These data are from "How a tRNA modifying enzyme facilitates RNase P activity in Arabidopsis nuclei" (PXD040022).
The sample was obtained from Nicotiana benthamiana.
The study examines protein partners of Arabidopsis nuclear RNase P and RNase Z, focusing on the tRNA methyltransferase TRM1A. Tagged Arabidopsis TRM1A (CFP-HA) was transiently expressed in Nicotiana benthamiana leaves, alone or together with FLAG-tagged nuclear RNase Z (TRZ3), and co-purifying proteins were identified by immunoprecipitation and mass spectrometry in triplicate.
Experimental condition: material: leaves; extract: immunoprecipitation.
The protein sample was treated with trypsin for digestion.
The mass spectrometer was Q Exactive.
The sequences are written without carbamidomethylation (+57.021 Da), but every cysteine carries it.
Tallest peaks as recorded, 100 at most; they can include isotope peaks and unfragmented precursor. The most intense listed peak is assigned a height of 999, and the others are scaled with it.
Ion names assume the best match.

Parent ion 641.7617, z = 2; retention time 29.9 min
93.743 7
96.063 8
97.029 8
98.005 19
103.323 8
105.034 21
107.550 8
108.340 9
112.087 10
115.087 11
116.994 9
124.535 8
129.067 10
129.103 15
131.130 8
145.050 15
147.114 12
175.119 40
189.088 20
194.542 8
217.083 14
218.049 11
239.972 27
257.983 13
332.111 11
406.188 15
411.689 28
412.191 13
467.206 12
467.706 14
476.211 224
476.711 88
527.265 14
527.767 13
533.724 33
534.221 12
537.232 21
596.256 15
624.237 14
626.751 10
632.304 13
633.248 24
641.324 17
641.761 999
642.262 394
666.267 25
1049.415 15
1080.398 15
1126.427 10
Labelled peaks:
immonium R-NH3: 112.087
y1: 175.119
a2: 189.088
b2: 217.083
b3: 332.111
y3: 406.188
y6^2: 411.689
y6^2 13C: 412.191
y7-H2O^2: 467.206
y7-H2O^2 13C: 467.706
y7^2: 476.211
y7^2 13C: 476.711
y8^2: 533.724
y8^2 13C: 534.221
y4: 537.232
precursor-NH3^2: 633.248
precursor^2: 641.761
precursor^2 13C: 642.262
y5: 666.267
y8-NH3: 1049.415
Shortlist:
- SEDEREMCAR: 0.99
Chemical formula: C47H79N17O21S2
Monoisotopic mass: 1281.5078 Da
Mass error: +0.8 ppm
Share of listed intensity explained: 85%
Order taken from the database: S1-E2, C8-A9